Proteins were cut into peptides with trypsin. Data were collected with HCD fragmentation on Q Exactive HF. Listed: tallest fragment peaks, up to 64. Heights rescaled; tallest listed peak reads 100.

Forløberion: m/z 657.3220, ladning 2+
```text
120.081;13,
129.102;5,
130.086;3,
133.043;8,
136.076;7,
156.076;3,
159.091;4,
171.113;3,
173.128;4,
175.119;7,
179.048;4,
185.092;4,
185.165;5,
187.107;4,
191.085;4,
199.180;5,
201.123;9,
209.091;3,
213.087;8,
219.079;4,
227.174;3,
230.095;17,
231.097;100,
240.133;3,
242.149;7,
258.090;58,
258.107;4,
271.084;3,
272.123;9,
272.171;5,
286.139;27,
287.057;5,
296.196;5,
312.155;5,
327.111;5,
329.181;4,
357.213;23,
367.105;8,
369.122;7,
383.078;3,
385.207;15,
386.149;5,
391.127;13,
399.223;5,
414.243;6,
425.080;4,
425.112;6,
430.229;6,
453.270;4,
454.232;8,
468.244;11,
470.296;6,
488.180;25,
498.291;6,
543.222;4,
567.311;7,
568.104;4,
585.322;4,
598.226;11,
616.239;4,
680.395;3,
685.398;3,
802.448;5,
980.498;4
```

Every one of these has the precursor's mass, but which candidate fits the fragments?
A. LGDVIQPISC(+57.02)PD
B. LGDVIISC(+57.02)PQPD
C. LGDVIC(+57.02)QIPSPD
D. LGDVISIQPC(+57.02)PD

LGDVISIQPC(+57.02)PD (D). The b and y ions that match come to 6 for A, 6 for B, 5 for C and 9 for D.

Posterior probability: 0.99
Annotated peaks: y2 (231.097), y3 (391.127), y4 (488.180), y5 (616.239), b2 (171.113), b3 (286.139), b4 (385.207), b5 (498.291), b6 (585.322), y2-H2O (213.087), y5-H2O (598.226), b6-H2O (567.311), b7-H2O (680.395), a4 (357.213), a5 (470.296), int GDV (272.123), int SIQ (329.181), int QPC(+57.02) (386.149), imm C(cam) (133.043)